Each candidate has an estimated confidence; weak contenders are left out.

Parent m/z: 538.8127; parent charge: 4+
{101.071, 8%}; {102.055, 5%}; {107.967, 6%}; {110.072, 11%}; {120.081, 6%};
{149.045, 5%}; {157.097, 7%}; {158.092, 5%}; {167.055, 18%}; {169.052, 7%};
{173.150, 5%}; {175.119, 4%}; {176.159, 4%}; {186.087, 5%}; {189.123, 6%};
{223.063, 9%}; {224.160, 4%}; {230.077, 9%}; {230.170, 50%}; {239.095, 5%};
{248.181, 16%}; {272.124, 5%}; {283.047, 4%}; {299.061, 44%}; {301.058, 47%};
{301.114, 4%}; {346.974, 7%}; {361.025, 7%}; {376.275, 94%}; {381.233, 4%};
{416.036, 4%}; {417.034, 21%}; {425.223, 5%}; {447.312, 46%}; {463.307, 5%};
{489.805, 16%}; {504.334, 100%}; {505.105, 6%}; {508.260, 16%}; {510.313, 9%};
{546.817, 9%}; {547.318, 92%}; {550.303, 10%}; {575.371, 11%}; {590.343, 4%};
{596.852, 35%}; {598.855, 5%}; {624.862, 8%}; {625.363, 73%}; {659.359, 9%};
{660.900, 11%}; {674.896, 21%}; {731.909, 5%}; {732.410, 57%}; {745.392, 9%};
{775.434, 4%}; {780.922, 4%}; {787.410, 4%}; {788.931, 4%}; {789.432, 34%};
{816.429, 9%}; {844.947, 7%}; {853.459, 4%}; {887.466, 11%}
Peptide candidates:
1) (+229.16)-YDIK(+229.16)DVGVDNAGAK(+229.16) 0.99
Modifications: a TMT 6/10/11-plex tag on the N-terminus, a TMT 6/10/11-plex tag on K4 and a TMT 6/10/11-plex tag on K14
Molecular formula: C87[13C]12H161N20[15N]3O29
Theoretical neutral mass: 2151.2144 Da
Precursor error: +3.4 ppm
Share of listed intensity explained: 66%
Bond coverage: 11 of 13
From protein: Maltose/maltodextrin-binding periplasmic protein (malE, P0AEX9)
Peak annotations: int(VG) (157.097) | int(NA-28) (158.092) | int(NA) (186.087) | y2^2 (224.160) | int(DN) (230.077) | intact tag (230.170) | int(DVG) (272.124) | int(DNA) (301.114) | y1 (376.275) | y2 (447.312) | b4^2 (489.805) | y3 (504.334) | b2 (508.260) | b5^2 (547.318) | y4 (575.371) | b6^2 (596.852) | b7^2 (625.363) | b8^2 (674.896) | b9^2 (732.410) | b10-17^2 (780.922) | y6-17 (787.410) | b10^2 (789.432) | b11-17^2 (816.429) | b12-17^2 (844.947) | b12^2 (853.459)

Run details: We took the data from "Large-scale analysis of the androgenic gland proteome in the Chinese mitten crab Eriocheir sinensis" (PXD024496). organism=Eriocheir sinensis. Experimental condition: material: androgenic gland. Enzymatic digestion was performed using trypsin. For these measurements the instrument was Q Exactive HF and fragmentation was done by HCD.